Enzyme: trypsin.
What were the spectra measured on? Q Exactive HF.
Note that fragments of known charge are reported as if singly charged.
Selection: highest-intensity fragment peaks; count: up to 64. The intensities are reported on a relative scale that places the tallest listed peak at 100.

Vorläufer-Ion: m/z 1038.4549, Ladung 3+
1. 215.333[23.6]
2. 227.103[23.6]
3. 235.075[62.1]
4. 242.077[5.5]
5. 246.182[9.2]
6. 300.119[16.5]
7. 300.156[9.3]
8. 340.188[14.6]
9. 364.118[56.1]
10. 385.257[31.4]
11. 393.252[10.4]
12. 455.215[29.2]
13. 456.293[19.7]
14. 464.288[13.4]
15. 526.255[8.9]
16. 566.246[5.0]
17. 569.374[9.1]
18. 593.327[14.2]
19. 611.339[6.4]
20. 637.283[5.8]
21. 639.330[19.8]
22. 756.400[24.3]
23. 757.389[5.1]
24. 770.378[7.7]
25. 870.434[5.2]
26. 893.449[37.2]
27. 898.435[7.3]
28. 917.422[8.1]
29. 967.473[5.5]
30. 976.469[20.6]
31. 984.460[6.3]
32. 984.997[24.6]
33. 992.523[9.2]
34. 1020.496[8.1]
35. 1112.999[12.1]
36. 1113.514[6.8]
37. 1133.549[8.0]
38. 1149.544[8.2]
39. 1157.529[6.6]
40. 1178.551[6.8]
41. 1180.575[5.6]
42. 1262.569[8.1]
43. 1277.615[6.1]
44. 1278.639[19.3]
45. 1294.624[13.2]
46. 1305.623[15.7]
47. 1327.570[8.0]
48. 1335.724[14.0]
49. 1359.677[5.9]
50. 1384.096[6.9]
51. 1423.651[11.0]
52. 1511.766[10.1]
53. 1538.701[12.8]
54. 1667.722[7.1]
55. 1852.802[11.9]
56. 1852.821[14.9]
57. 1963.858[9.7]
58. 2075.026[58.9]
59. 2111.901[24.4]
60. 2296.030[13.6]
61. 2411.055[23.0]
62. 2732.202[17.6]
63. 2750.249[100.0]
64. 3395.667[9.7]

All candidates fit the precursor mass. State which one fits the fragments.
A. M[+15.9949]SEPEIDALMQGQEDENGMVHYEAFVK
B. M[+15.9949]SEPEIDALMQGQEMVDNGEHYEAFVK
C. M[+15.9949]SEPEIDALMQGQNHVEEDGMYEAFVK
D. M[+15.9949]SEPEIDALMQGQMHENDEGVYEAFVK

The answer is M[+15.9949]SEPEIDALMQGQEDENGMVHYEAFVK, option A. The number of matched b and y ions is 21 for A, 17 for B, 15 for C and 15 for D.

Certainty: 99%
What each peak is: 246.18 y2 | 393.25 y3 | 464.29 y4 | 593.33 y5 | 756.40 y6 | 893.45 y7 | 992.52 y8 | 1180.58 y10 | 1294.62 y11 | 1423.65 y12 | 1538.70 y13 | 1667.72 y14 | 1852.82 y16 | 2111.90 y18 | 1113.00 y19 2+ | 2296.03 y20 | 2411.06 y21 | 1262.57 y22 2+ | 2750.25 y24 | 917.42 y24 3+ | 235.08 b2 | 364.12 b3 | 1277.62 y11-NH3 | 1963.86 y17-NH3 | 2732.20 y24-H2O | 300.12 b3-CH4SO | 227.10 int EP | 300.16 int IDA | 340.19 int PEI | 455.22 int PEID | 639.33 int PEIDAL